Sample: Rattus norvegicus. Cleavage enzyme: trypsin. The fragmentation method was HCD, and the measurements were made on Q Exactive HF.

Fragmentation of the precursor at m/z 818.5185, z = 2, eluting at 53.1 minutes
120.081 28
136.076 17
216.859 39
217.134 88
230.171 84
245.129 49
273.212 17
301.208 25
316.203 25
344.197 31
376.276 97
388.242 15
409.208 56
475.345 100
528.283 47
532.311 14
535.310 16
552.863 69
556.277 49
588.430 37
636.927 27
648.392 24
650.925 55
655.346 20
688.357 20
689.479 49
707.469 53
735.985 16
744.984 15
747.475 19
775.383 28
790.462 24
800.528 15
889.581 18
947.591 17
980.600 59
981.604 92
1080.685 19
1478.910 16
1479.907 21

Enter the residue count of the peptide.
11 residues in total.

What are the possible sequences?
(+229.16)-ASFLVK(+229.16)PVLGF, probability 99%

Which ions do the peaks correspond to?
y5 (532.311); y6 +K(+229.16) (889.581); b1 +(+229.16)-A (301.208); b2 +S (388.242); b3 +F (535.310); b4 +L (648.392); b5 +V (747.475); b6 2+ +K(+229.16) (552.863); b8 2+ +PV (650.925); b9 2+ +L (707.469); b10 2+ +G (735.985); a1 (273.212); Imm-F (120.081); cleaved tag (230.171)

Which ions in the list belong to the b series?
b1, b2, b3, b4, b5, b6, b8, b9 and b10.

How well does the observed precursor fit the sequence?
The calculated m/z is 818.5155, so the error is +3.6 ppm.